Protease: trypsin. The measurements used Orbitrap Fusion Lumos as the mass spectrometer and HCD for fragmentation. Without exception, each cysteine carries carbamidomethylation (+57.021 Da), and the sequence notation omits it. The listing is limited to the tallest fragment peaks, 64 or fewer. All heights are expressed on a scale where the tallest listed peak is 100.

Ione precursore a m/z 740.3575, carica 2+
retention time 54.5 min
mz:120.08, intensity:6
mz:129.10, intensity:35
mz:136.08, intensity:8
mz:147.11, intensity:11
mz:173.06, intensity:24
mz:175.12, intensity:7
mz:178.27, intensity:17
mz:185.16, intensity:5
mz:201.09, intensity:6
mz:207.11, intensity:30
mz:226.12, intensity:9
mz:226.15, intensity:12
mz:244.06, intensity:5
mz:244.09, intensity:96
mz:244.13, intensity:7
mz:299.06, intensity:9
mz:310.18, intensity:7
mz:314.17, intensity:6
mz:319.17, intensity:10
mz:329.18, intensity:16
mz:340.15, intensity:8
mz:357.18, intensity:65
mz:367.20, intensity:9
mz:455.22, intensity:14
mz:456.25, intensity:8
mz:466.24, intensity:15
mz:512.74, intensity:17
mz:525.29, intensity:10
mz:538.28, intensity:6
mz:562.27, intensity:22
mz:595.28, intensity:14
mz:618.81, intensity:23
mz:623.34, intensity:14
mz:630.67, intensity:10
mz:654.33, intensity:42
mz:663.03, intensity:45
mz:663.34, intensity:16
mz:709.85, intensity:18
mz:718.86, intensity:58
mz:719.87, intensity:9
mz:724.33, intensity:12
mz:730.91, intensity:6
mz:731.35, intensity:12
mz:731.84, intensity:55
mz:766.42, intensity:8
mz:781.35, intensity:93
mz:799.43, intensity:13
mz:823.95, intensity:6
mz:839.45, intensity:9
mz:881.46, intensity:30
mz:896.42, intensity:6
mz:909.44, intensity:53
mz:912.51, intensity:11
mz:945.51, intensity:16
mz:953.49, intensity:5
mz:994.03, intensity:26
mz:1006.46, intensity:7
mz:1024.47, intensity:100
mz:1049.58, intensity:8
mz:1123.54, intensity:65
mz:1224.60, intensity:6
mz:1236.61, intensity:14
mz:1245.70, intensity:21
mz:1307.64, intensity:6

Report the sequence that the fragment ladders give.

The precursor is at m/z 740.3575, its charge is 2+, and its neutral mass is 1478.700 Da.

We read the y series from the C-terminus, starting from water plus a proton (19.018):
y1 175.12: +156.10 = R
y3 319.17: +144.05 = a gap that could be G + S
y4 466.24: +147.07 = F
y5 595.28: +129.04 = E
y6 724.33: +129.05 = E
y7 781.35: +57.02 = G
y8 909.44: +128.09 = K
y9 1024.47: +115.03 = D
y10 1123.54: +99.07 = V
Intact peptide (MH+) less the final y ion: 356.17 = an open gap

b series, reading in from the N-terminus, initial value a proton (1.007):
b(n) 173.06: +172.05 = a gap that could be D + G
b(n) 244.09: +71.03 = A
b(n) 357.18: +113.09 = L/I
b(n) 456.25: +99.07 = V

The steps fix {172.05}ALVDKGEEF{144.05}R, where a mass stands for residues that they leave open. Any L could be I.

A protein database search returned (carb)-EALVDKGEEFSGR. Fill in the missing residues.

172.05 Da is (carb)-E, whose residues add up to 172.048.
144.05 Da is SG, whose residues add up to 144.053.
Calculated mass 1478.700 Da; observed 1478.700 Da.

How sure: 0.90
Ion assignments: 120.08 F immonium | 173.06 b1+ | 175.12 y1+ | 244.09 b2+ | 244.13 DK internal | 319.17 y3+ | 329.18 a3+ | 357.18 b3+ | 455.22 y8++ | 456.25 b4+ | 466.24 y4+ | 512.74 y9++ | 562.27 y10++ | 595.28 y5+ | 618.81 y11++ | 654.33 y12++ | 724.33 y6+ | 731.35 parent-H2O++ | 731.84 parent-NH3++ | 781.35 y7+ | 909.44 y8+ | 1006.46 y9-H2O+ | 1024.47 y9+ | 1123.54 y10+